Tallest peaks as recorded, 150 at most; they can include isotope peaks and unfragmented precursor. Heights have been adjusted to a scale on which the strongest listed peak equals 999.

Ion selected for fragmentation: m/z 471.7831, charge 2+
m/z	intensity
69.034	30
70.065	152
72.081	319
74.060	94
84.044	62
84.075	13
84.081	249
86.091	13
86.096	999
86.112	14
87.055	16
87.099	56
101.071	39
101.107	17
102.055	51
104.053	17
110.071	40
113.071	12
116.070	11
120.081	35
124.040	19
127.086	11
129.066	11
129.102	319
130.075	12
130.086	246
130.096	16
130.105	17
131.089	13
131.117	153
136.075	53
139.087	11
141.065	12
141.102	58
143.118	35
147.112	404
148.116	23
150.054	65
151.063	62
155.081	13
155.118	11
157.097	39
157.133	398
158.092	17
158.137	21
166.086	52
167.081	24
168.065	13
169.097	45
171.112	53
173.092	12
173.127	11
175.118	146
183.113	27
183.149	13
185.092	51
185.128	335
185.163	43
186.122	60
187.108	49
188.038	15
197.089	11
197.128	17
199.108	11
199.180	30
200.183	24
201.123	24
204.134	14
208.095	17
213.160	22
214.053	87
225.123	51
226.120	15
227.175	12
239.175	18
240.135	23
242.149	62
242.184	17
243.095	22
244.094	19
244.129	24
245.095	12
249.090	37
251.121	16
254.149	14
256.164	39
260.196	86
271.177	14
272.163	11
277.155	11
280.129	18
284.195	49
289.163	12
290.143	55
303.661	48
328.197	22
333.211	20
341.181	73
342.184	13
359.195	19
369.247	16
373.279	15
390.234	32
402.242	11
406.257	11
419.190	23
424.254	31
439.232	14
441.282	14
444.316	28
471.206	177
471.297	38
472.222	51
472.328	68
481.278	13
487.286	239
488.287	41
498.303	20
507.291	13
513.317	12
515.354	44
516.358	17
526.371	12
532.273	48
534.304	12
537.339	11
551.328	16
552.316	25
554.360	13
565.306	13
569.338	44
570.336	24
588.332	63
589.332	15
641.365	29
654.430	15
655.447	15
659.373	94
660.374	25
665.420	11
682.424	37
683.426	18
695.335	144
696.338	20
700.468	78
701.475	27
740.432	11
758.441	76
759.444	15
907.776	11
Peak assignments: y1 +K 147.112, y2 +K(+58.01) 333.211, y3 +G 390.234, y4 +P 487.286, y5 +T 588.332, y6 +A 659.373, y7 +V 758.441, b2 +AL 185.128, b3 +V 284.195, y1-H2O 129.102, y1-NH3 130.086, y6-H2O 641.365, y7-H2O 740.432, a2 157.133, internal PG-CO 127.086, internal VA-CO 143.118, internal PG 155.081, internal VA 171.112, internal AT 173.092, internal LV-CO 185.163, internal TP 199.108, internal LV 213.160, internal GK(+58.01) 244.129, internal PGK(+58.01) 341.181, imm(P) 70.065, imm(V) 72.081, imm(T) 74.060, imm(K-NH3) 84.081, imm(L/I) 86.096, imm(K) 101.107, imm(L/I) isotope 87.099, y1-NH3 isotope 131.089, y1 isotope 148.116, a2 isotope 158.137, internal PGK(+58.01) isotope 342.184, y4 isotope 488.287, y5 isotope 589.332, y6 isotope 660.374, y7 isotope 759.444
Putative peptide: ALVATPGK(+58.01)K, probability 0.75; something unlisted, probability 0.25

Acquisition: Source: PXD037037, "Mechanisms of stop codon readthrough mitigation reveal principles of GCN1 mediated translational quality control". The study's record names Caenorhabditis elegans and Homo sapiens. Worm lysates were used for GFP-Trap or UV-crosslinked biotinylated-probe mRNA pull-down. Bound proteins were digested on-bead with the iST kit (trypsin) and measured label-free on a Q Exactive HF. Digest: trypsin. Acquisition details: instrument Q Exactive HF, fragmentation HCD.